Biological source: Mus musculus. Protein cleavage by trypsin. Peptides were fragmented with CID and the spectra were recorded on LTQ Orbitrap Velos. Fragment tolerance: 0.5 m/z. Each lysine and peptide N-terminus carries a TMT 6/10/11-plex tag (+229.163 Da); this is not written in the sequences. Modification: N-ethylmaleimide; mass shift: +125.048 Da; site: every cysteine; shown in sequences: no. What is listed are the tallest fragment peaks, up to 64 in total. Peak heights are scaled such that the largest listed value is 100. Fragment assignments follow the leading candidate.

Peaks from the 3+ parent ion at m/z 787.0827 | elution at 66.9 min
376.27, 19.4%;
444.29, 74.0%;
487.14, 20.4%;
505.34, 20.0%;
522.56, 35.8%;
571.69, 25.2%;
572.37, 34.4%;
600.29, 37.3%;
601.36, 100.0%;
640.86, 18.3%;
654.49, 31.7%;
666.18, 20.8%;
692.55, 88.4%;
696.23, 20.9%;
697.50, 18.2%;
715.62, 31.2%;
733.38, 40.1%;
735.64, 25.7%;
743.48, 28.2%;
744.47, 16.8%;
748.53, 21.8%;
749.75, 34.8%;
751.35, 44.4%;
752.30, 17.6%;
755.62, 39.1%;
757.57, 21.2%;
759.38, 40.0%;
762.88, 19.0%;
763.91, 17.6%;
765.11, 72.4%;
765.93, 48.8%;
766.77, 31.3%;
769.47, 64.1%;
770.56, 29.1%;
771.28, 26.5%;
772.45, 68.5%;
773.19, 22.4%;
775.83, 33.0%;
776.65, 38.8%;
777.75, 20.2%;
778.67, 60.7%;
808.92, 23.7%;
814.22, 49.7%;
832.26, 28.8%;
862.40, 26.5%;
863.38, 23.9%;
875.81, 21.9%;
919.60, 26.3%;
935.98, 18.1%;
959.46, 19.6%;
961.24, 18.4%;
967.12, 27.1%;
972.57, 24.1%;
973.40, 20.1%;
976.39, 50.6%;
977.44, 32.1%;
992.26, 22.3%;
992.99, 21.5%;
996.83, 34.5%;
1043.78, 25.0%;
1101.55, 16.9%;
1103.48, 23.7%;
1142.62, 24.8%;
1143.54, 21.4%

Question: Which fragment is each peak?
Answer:
376.27 → y1
505.34 → y2
733.38 → y3
862.40 → y4
976.39 → y5
772.45 → y11(2+)
972.57 → b7
522.56 → b8(2+)
1142.62 → b9
571.69 → b9(2+)
692.55 → b11(2+)
749.75 → b12(2+)
814.22 → b13(2+)
959.46 → y5-17
977.44 → y5 M+1
1143.54 → b9 M+1

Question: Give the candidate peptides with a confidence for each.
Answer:
#1 ETELNGVAVQLNECEK	0.99